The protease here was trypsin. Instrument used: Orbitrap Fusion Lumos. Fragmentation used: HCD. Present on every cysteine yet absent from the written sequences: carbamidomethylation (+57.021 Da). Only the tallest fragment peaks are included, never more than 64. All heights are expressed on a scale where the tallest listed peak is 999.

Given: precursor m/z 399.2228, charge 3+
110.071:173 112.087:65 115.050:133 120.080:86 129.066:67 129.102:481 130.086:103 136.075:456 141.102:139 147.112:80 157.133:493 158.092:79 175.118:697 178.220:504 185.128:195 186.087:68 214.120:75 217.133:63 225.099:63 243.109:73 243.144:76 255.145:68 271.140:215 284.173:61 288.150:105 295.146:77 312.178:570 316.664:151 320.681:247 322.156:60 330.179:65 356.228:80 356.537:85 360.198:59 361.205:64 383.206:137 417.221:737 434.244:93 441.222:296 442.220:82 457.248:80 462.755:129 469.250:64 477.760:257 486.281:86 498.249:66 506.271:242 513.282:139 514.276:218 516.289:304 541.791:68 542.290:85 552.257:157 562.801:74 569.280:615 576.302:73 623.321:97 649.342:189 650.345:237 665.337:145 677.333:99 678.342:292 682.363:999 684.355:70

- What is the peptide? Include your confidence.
  * LASK[GG]LQEHR | 99%

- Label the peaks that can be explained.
  - 110.07: imm. H
- 112.09: imm. R-NH3
- 157.13: a2
- 158.09: y1-NH3
- 175.12: y1
- 185.13: b2
- 312.18: y2
- 330.18: int SK[GG]
- 356.23: int K[GG]L
- 441.22: y3
- 462.76: y6^2+
- 506.27: y7^2+
- 541.79: y8^2+
- 542.29: y8^2+ M+1
- 552.26: y4-NH3
- 569.28: y4
- 665.34: y5-NH3
- 682.36: y5

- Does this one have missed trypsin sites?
  There are none.

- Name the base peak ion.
  The peak at m/z 682.363 comes from y5, that is, the last 5 residues (LQEHR), charge 1+.

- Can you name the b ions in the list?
  b2.